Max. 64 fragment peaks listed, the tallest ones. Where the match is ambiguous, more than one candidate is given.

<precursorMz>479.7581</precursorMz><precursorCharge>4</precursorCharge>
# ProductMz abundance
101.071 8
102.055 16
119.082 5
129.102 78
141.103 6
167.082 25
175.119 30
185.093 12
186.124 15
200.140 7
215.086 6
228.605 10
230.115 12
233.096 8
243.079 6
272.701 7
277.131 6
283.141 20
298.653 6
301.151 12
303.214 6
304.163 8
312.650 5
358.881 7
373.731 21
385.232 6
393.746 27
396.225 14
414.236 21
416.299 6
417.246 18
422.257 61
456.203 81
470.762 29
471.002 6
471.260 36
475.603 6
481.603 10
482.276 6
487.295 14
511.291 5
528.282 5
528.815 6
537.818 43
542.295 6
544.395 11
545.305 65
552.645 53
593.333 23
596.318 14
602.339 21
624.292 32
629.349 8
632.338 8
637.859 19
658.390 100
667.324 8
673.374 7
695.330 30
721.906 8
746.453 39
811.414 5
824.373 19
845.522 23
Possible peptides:
- EMGRPAAETQVSDKIKR (confidence 0.99)
Modifications: none
Theoretical neutral mass: 1914.9945 Da
Precursor error: +4.6 ppm
Share of listed intensity explained: 48%
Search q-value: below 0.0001
Protein: Small ribosomal subunit protein eS8 (rps8e, P61300)
Position in protein: 27-43
Species: Methanococcus maripaludis
Neutral mass: 1915.003 Da
Fragment annotation:
175.12 y1
303.21 y2
416.30 y3
544.40 y4
272.70 y4++
746.45 y6
373.73 y6++
845.52 y7
487.30 y8++
537.82 y9++
358.88 y9+++
602.34 y10++
637.86 y11++
673.37 y12++
721.91 y13++
481.60 y13+++
552.65 y15+++
200.14 y3-NH3++
528.82 y9-H2O++
593.33 y10-H2O++
629.35 y11-NH3++
243.08 b2-H2O
456.20 b4-H2O
228.61 b4-H2O++
277.13 b5-H2O++
624.29 b6-H2O
312.65 b6-H2O++
695.33 b7-H2O
824.37 b8-H2O
102.06 a1
233.10 a2
230.12 internal TQ
101.07 Q immonium

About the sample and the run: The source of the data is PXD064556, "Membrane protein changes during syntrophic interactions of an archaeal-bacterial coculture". The study covers Nitratidesulfovibrio vulgaris str. Hildenborough and Methanococcus maripaludis S2. Experimental condition: treatment: monoculture; material: whole cells; medium: CCMA medium, anaerobic, 37 °C; time: stationary phase. Enzyme: trypsin. Fragmentation by HCD; spectra measured on Orbitrap Exploris 480.